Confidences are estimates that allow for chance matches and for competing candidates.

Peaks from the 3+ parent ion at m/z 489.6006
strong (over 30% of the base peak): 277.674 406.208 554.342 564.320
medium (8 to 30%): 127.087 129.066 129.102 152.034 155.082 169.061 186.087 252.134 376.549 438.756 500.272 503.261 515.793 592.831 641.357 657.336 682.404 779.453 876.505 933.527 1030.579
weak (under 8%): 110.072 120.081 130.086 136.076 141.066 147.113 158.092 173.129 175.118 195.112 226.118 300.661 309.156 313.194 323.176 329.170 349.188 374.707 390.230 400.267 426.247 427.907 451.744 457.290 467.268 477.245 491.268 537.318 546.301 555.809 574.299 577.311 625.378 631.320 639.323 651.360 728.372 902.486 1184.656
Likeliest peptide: GQPGPPGPPGAPGPRK, very high
Modifications: none | Theoretical neutral mass: 1465.7790 Da | Precursor mass error: +0.7 ppm | Intensity explained: 83% | Stretches of unproven order: G1-Q2, P14-R15
Peak identities:
564.320: y_12²⁺
554.342: y_5
406.208: int. PGPPG
277.674: y_5²⁺
1030.579: y_11
515.793: y_11²⁺
155.082: int. PG
641.357: y_14²⁺
779.453: y_8
186.087: b_2
169.061: b_2-NH3
438.756: y_9²⁺
592.831: y_13²⁺
252.134: int. PGP
129.102: y_1-H2O
876.505: y_9
127.087: int. PG-CO
503.261: int. PGPPGP
933.527: y_10
129.066: int. GA
682.404: y_7
467.268: y_10²⁺
427.907: y_14³⁺
457.290: y_4
349.188: int. PGPP
309.156: int. GPPG
555.809: y_12-NH3²⁺
147.113: y_1
390.230: y_8²⁺
226.118: int. QP
130.086: y_1-NH3
400.267: y_3
537.318: y_5-NH3
477.245: int. PGPPGA
195.112: int. PP
625.378: y_6
158.092: a_2
313.194: y_6²⁺
1184.656: y_13

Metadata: Conditions of this sample: run type: standard. Ions fragmented via HCD. The sample consists of synthetic peptides.